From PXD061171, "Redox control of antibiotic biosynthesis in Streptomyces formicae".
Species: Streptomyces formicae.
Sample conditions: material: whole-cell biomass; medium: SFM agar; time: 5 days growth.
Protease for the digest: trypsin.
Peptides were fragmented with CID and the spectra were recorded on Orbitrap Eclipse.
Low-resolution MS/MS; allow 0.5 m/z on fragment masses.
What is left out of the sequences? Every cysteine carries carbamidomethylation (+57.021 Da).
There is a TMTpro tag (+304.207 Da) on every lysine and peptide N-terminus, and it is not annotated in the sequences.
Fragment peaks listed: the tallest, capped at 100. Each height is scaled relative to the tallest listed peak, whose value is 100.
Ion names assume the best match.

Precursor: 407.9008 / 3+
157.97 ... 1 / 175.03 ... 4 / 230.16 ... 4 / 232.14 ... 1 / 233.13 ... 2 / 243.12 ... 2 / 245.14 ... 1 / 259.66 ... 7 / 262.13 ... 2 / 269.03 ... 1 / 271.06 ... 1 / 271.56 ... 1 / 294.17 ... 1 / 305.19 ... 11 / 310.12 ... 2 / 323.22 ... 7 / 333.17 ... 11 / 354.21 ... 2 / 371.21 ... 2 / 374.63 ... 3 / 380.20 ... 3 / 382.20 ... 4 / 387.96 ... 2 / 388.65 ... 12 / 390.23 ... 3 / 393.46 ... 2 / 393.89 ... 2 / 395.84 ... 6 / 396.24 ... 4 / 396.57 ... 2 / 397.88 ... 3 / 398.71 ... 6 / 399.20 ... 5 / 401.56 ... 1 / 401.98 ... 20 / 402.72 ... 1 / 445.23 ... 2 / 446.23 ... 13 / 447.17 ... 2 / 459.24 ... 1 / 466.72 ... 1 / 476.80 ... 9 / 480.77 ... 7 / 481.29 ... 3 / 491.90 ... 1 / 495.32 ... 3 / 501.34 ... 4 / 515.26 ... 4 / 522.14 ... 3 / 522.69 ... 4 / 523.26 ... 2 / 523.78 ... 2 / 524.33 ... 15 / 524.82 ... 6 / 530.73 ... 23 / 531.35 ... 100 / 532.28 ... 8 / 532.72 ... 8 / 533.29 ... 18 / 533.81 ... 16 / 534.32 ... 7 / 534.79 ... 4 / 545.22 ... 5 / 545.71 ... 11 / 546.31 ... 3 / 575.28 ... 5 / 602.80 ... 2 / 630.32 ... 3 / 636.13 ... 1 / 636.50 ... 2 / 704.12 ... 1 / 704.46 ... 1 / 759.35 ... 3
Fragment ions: 175.03 is y1 +R; 262.13 is y2 +S; 333.17 is y3 +A; 446.23 is y4 +L; 575.28 is y5 +E; 388.65 is b4²⁺; 480.77 is b6²⁺ +LA; 524.33 is b7²⁺ +S; 401.98 is precursor-H2O³⁺; 447.17 is y4 isotope
Top hit: GREELASR (prob. 99%)
PTMs: only the fixed ones; Molecular formula: C44[13C]7H89N15[15N]2O17; Bonds covered: 5 of 7; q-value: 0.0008; Organism: Streptomyces formicae; Measured neutral mass: 1220.681 Da; Residues the ladder does not order: G1-E3